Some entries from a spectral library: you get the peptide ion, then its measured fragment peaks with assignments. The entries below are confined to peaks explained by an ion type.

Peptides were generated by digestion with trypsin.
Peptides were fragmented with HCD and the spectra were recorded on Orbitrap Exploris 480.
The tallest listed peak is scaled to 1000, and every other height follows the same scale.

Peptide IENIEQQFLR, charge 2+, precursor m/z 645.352
<peaks>
1) 102.055/82 <imm. E>
2) 175.120/245 <y1>
3) 215.140/435 <a2>
4) 243.135/445 <b2>
5) 244.094/87 <internal-EN>
6) 288.202/71 <y2>
7) 357.179/406 <b3>
8) 435.276/114 <y3>
9) 563.334/176 <y4>
10) 691.392/419 <y5>
11) 803.414/95 <y6-NH3>
12) 820.436/1000 <y6>
13) 933.521/317 <y7>
14) 1030.546/122 <y8-NH3>
15) 1047.564/853 <y8>
16) 1159.584/85 <y9-NH3>
17) 1176.612/281 <y9>
</peaks>
Confidence in the match: 0.99

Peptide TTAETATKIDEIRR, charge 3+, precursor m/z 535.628
<peaks>
1) 145.098/40 <internal-TA-CO>
2) 173.093/71 <internal-TA>
3) 175.107/247 <a2>
4) 185.093/137 <b2-H2O>
5) 201.088/54 <internal-AE>
6) 203.104/151 <b2>
7) 256.130/84 <b3-H2O>
8) 287.179/26 <y4²⁺>
9) 465.284/30 <y7²⁺>
10) 468.264/62 <y12³⁺>
11) 501.946/46 <y13³⁺>
12) 502.279/59 <y13³⁺+i>
13) 515.808/66 <y8²⁺>
14) 551.325/129 <y9²⁺>
15) 573.350/61 <y4>
16) 593.339/47 <y10-NH3²⁺>
17) 601.849/349 <y10²⁺>
18) 657.366/90 <y11-H2O²⁺>
19) 666.371/373 <y11²⁺>
20) 692.883/58 <y12-H2O²⁺>
21) 693.380/103 <y12-NH3²⁺>
22) 701.890/1000 <y12²⁺>
23) 752.413/158 <y13²⁺>
</peaks>
Confidence in the match: 0.99

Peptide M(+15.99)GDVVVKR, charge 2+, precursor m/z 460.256
<peaks>
1) 175.120/1000 <y1>
2) 205.066/129 <b2>
3) 320.091/170 <b3>
4) 402.283/233 <y3>
5) 428.259/609 <precursor-CH4SO²⁺>
6) 501.354/352 <y4>
7) 600.424/277 <y5>
8) 715.450/190 <y6>
9) 772.475/213 <y7>
</peaks>
Confidence in the match: 0.90

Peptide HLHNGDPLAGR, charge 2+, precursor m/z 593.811
<peaks>
1) 110.072/521 <imm. H>
2) 175.120/128 <y1>
3) 223.157/482 <a2>
4) 232.139/65 <y2>
5) 251.151/673 <b2>
6) 370.200/225 <b3-H2O>
7) 424.159/109 <internal-HNGD>
8) 468.736/397 <y9²⁺>
9) 513.317/1000 <y5>
10) 525.283/106 <y10²⁺>
11) 674.304/166 <b6>
12) 685.369/105 <y7>
13) 799.416/407 <y8>
14) 936.470/781 <y9>
15) 1049.547/87 <y10>
</peaks>
Confidence in the match: 0.99

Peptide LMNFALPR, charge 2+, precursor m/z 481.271
<peaks>
1) 104.054/85 <imm. M>
2) 120.082/46 <imm. F>
3) 175.121/40 <y1>
4) 217.138/481 <a2>
5) 234.126/51 <internal-NF-CO>
6) 245.133/120 <b2>
7) 246.093/51 <internal-MN>
8) 255.147/98 <y2-NH3>
9) 262.122/56 <internal-NF>
10) 272.173/166 <y2>
11) 333.159/65 <internal-NFA>
12) 359.176/56 <b3>
13) 385.259/119 <y3>
14) 456.296/330 <y4>
15) 603.365/268 <y5>
16) 700.378/119 <y6-NH3>
17) 717.408/1000 <y6>
18) 831.430/66 <y7-NH3>
19) 848.452/247 <y7>
</peaks>
Confidence in the match: 0.99